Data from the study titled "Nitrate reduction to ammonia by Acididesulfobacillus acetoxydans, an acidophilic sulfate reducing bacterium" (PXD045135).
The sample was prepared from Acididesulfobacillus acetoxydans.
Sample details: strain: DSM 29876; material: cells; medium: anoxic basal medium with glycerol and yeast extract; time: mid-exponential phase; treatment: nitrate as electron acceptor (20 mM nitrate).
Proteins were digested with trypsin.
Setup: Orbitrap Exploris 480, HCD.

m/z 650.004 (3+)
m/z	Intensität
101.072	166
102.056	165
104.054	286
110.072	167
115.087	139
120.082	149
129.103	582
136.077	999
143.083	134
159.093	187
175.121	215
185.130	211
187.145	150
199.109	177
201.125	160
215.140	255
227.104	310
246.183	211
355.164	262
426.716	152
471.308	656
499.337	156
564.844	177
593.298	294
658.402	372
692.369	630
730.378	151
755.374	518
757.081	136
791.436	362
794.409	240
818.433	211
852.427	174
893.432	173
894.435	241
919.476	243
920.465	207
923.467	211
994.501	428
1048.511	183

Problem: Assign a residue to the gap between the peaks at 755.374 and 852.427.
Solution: It works out to 97.053, which fits proline (P) (residue mass 97.053).

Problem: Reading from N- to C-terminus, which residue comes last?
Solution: Residue: lysine (K).

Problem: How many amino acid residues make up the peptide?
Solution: It contains 17 residues.

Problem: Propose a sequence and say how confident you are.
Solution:
- LIHEFDPAAYVVTMDVK, 99%

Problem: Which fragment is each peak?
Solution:
imm. Y 136.077
y(6) 692.369
y(1)-H2O 129.103
b(6) 755.374
b(9) 994.501
y(7) 791.436
y(5) 593.298
imm. M 104.054
internal-DPAA 355.164
b(14)^2 794.409
b(8) 923.467
y(2) 246.183
b(7) 852.427
imm. H 110.072
imm. E 102.056
internal-VT 201.125
b(7)^2 426.716
imm. F 120.082
internal-AA-CO 115.087
internal-AA 143.083